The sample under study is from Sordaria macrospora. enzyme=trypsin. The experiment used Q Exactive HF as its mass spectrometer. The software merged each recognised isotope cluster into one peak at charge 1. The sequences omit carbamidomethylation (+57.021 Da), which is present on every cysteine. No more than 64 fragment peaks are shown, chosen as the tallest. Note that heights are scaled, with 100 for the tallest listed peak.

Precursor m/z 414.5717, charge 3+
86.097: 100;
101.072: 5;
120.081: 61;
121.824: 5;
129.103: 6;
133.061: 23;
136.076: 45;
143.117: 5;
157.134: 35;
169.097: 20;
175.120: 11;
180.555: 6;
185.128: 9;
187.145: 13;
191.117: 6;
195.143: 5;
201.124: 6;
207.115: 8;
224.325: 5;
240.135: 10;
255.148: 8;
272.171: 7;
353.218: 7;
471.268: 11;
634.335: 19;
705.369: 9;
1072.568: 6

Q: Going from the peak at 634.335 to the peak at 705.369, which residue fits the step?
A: The gap comes to 71.034. The residue that fits is alanine (A), residue mass 71.037.

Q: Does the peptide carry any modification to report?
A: No modification to report.

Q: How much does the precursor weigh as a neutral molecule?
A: 1240.693 Da [(m/z − 1.00728) × 3].

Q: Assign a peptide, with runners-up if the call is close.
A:
1) AIAPALAYAQPR (almost certain)

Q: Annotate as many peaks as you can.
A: 175.120 is y1, 272.171 is y2, 471.268 is y4, 634.335 is y5, 705.369 is y6, 185.128 is b2, 353.218 is b4, 255.148 is y2-NH3, 157.134 is a2, 169.097 is int(AP), 240.135 is int(APA), 86.097 is Imm-L/I, 101.072 is Imm-Q, 136.076 is Imm-Y

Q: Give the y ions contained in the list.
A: y1, y2, y4, y5 and y6.

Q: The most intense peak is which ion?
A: m/z 86.097 is identified as Imm-L/I, representing the immonium ion of leucine or isoleucine.

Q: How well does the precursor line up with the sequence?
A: Taking 414.5715 as the calculated m/z, the error equals +0.4 ppm.

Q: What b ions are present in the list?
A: b2 and b4.